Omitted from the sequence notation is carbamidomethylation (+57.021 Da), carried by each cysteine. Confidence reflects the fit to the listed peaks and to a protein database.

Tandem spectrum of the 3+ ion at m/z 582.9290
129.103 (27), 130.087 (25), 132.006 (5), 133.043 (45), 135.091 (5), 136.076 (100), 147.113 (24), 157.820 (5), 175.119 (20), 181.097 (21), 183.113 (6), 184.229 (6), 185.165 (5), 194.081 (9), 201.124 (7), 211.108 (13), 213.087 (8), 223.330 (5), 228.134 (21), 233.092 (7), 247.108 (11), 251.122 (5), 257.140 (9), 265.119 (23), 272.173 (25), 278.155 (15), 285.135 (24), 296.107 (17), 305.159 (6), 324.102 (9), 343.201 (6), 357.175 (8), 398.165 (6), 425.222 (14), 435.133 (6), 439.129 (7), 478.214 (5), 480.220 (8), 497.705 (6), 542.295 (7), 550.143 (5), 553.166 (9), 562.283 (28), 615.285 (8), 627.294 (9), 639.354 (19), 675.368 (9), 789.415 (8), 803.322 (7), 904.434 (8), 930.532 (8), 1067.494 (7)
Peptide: VQEYCYDNIHFMK (99%)
PTMs: only the fixed ones
Precursor mass error: +6.3 ppm
Matched intensity: 52%
Backbone bonds with an ion: 10 of 12
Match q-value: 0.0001
Protein: eIF5-mimic protein 1 (BZW2, Q9Y6E2)
Position in protein: 346-358
Stretches of unproven order: V1-Q2, Y4-C5
Annotated peaks:
mz,ion
129.103,y1-18
130.087,y1-17
133.043,Imm-C(cam)
136.076,Imm-Y
147.113,y1
211.108,b2-17
228.134,b2
278.155,y2
357.175,b3
425.222,y3
439.129,CYD internal
480.220,DNIH internal
562.283,y4
675.368,y5
789.415,y6
904.434,y7
1067.494,y8

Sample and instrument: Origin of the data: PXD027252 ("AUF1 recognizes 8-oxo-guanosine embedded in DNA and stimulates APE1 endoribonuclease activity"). Biological source: Homo sapiens. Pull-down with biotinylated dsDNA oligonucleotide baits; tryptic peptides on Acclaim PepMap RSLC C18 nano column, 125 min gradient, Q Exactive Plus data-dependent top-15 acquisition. Cleavage enzyme: trypsin. These are HCD spectra.